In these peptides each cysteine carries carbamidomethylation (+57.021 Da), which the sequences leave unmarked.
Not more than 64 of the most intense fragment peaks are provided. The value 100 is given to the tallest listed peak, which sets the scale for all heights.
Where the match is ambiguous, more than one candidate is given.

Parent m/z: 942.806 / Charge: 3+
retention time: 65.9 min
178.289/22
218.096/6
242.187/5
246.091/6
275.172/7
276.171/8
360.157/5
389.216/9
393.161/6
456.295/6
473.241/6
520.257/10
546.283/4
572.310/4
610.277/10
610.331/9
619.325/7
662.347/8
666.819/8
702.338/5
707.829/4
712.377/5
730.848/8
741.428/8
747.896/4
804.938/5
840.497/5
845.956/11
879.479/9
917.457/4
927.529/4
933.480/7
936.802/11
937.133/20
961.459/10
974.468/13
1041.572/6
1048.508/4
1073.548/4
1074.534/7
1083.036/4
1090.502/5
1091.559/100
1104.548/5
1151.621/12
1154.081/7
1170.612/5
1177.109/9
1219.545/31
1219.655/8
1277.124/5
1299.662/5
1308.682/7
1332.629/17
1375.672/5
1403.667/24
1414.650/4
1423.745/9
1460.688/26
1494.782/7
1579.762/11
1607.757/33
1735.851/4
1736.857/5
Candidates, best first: {"NMFIRPSDEELAGFKPDFIVMNGAK": "high"}
PTMs: none; Calculated monoisotopic mass: 2825.3881 Da; Bond coverage: 16 of 24; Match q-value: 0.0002; Protein match: Phosphoenolpyruvate carboxykinase (ATP) (pckA, Q8X733); Precursor neutral mass: 2825.396 Da; Order not shown by the fragments: N1-M2, I4-R5, P6-D8, P16-D17, F18-I19, G23-K25
Fragment annotation:
275.172 y3 +GAK
389.216 y4 +N
520.257 y5 +M
619.325 y6 +V
879.479 y8 +FI
1091.559 y10 +PD
546.283 y10^2
1219.655 y11 +K
610.331 y11^2
1423.745 y13 +GF
712.377 y13^2
1494.782 y14 +A
747.896 y14^2
933.480 y17^2 +EEL
1083.036 y20^2 +PSD
246.091 b2 +NM
393.161 b3 +F
662.347 b5 +IR
961.459 b8 +PSD
1090.502 b9 +E
1219.545 b10 +E
610.277 b10^2
1332.629 b11 +L
666.819 b11^2
1403.667 b12 +A
702.338 b12^2
1460.688 b13 +G
730.848 b13^2
1607.757 b14 +F
1735.851 b15 +K
974.468 b17^2 +PD
1104.548 b19^2 +FI
1154.081 b20^2 +V
1073.548 y10-18
1074.534 y10-17
218.096 a2
1375.672 a12
1579.762 a14
936.802 precursor-18^3
937.133 precursor-17^3
276.171 internal-FK
360.157 internal-PDF
473.241 internal-PDFI
572.310 internal-PDFIV
1736.857 b15 13C

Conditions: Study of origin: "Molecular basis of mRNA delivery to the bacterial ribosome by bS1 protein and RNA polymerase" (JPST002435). Sample species: Escherichia coli. The study examines how the 30S ribosomal subunit is recruited to mRNAs by ribosomal protein bS1 and RNA polymerase, combining cryo-EM, single-molecule fluorescence and whole-cell cross-linking mass spectrometry. These runs are peptide size-exclusion fractions of one cross-linked E. coli sample enriched by RNA polymerase (RpoB) pull-down, each injected once or twice. Sample conditions: fraction: peptide SEC fraction 7. The digest was prepared with trypsin. How were the spectra acquired? On Orbitrap Fusion Lumos, using HCD.